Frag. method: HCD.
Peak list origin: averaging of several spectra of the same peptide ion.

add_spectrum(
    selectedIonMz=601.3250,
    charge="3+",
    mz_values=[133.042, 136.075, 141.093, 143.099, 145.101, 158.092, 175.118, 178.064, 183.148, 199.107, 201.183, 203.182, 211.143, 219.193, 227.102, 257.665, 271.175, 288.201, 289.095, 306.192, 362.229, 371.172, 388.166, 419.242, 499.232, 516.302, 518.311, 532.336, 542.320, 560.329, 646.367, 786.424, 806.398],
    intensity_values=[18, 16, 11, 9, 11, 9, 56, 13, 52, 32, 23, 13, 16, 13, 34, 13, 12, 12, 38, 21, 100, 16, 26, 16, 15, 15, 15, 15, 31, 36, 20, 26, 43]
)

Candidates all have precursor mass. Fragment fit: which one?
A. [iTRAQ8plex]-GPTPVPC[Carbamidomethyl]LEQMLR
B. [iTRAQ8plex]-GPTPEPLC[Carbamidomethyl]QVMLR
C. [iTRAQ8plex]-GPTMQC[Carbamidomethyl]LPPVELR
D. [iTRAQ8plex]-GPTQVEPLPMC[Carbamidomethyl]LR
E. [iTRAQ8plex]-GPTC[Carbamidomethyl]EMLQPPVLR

B - [iTRAQ8plex]-GPTPEPLC[Carbamidomethyl]QVMLR. Ion types: b and y; matched: 5 for A, 9 for B, 5 for C, 4 for D and 4 for E.

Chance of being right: 99%
Fragment ions: 133.042: imm(C(cam)), 158.092: y1-NH3, 175.118: y1, 183.148: internal PL-CO, 199.107: internal PT, 211.143: internal PL, 227.102: internal PE, 271.175: y2-NH3, 288.201: y2, 289.095: internal C[Carbamidomethyl]Q, 362.229: b1, 371.172: internal PLC[Carbamidomethyl], 388.166: internal C[Carbamidomethyl]QV, 419.242: y3, 499.232: internal PLC[Carbamidomethyl]Q, 518.311: y4, 532.336: a3, 542.320: b3-H2O, 560.329: b3, 646.367: y5, 786.424: b5, 806.398: y6